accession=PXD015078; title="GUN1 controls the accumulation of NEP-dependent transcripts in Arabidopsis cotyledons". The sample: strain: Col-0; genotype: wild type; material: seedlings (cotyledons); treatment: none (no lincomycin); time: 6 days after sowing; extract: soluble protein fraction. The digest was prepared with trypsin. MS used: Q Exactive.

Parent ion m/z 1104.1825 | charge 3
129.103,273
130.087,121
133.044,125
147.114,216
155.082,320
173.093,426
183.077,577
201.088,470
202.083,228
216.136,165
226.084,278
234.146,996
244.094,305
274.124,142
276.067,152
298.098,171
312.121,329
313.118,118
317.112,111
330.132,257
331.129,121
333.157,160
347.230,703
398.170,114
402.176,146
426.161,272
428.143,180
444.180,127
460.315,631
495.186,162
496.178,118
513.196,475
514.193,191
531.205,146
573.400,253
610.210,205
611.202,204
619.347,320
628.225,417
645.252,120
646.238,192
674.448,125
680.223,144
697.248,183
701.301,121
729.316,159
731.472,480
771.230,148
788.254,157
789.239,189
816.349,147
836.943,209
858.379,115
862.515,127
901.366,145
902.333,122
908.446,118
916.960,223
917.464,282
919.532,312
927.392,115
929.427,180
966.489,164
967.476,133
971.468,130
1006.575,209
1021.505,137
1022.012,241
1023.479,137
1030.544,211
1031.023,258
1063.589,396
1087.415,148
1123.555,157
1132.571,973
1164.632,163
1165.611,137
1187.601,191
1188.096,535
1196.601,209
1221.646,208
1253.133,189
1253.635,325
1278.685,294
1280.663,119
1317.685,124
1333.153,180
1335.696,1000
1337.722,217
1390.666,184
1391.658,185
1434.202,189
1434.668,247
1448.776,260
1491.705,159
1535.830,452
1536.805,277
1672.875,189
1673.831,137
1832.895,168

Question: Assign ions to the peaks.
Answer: 147.11 y1; 234.15 y2; 347.23 y3; 460.32 y4; 573.40 y5; 674.45 y6; 731.47 y7; 862.52 y8; 919.53 y9; 1006.58 y10; 1063.59 y11; 1164.63 y12; 1221.65 y13; 1278.69 y14; 1335.70 y15; 1448.78 y16; 1535.83 y17; 1672.88 y18; 836.94 y18++; 1832.90 y19; 916.96 y19++; 966.49 y20++; 1132.57 y23++; 1196.60 y24++; 1253.13 y25++; 1333.15 y26++; 1390.67 y27++; 1434.20 y28++; 201.09 b2; 330.13 b3; 444.18 b4; 531.21 b5; 646.24 b6; 129.10 y1-H2O; 130.09 y1-NH3; 216.14 y2-H2O; 1317.69 y15-H2O; 908.45 y19-NH3++; 1021.51 y21-H2O++; 1022.01 y21-NH3++; 1123.56 y23-H2O++; 1187.60 y24-H2O++; 1188.10 y24-NH3++; 183.08 b2-H2O; 312.12 b3-H2O; 426.16 b4-H2O; 513.20 b5-H2O; 628.23 b6-H2O; 788.25 b7-H2O; 789.24 b7-NH3; 902.33 b8-NH3; 1087.42 b10-NH3; 173.09 a2; 202.08 internal NS; 226.08 internal EN-H2O; 244.09 internal EN; 274.12 internal C[+57.0215]L; 276.07 internal DC[+57.0215]; 298.10 internal C[+57.0215]H; 313.12 internal ENS-H2O; 317.11 internal NSD; 331.13 internal ENS; 333.16 internal QGF; 133.04 immonium C(cam); 917.46 y19++ iso1; 1253.64 y25++ iso1

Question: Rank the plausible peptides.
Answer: EAENSDC[+57.0215]LQGFQVC[+57.0215]HSLGGGTGSGMGTLLISK
Certainty: 0.99
Not ruled out: none found

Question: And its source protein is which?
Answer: Tubulin beta-4 chain (TUBB4, P24636), residues 123 to 154; number of other genes with the same peptide: 1.

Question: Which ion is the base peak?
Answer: What appears at m/z 1335.696 is y15, namely the last 15 residues (GGGTGSGMGTLLISK), charge 1+.

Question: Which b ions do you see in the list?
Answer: b2, b3, b4, b5 and b6.